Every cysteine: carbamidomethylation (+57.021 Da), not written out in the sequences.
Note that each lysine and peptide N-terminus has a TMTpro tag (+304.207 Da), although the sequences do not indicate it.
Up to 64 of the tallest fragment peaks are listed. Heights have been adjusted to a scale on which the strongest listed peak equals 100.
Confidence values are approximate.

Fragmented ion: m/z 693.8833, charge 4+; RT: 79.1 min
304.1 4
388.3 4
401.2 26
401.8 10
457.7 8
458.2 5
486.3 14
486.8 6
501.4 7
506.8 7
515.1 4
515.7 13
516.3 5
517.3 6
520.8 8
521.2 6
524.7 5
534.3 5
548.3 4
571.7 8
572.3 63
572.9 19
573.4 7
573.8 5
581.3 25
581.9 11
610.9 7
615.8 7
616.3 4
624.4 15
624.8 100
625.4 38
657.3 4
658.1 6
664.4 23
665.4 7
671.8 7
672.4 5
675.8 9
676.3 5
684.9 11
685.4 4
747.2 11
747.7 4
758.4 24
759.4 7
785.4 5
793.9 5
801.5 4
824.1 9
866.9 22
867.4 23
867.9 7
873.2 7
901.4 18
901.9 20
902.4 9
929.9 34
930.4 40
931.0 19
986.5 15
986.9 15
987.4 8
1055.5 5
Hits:
- IVFHLGPLAPRPDLGHVDTEER | 0.99
Modifications: only the fixed ones | Calculated mass: 2771.5043 Da | Mass error: -0.1 ppm | Bond coverage: 9 of 21 | Protein match: Cupin (Cyclase/monooxygenase) (KY5_6670c, A0A291QJF4) | Taxon: Streptomyces formicae | Stretches of unproven order: I1-V2, P7-D13, L14-D18, T19-E20
Annotated peaks: y2 = 304.1, b4++ = 401.2, b5++ = 457.7, b6++ = 486.3, y4-H2O = 516.3, b2 = 517.3, y4 = 534.3, y11-H2O++ = 625.4, b3 = 664.4, b3 iso1 = 665.4, b16+++ or b10++ = 675.8, b4 = 801.5, b20+++ = 824.1, b21+++ = 866.9, y7-H2O = 867.4, y16++ = 901.9, y17++ = 930.4, y18++ = 986.5, y9 = 1055.5

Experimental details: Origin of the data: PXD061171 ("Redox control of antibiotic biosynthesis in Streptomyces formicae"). Species: Streptomyces formicae. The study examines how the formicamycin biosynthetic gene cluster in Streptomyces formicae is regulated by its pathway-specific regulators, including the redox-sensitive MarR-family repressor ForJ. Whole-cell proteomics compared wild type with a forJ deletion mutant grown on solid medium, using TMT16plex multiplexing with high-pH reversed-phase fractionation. Recorded for this sample: material: whole-cell biomass; medium: SFM agar; time: 5 days growth. Digested with trypsin. Fragmentation by CID; spectra measured on Orbitrap Eclipse. MS2 resolution: low (0.5 m/z tolerance).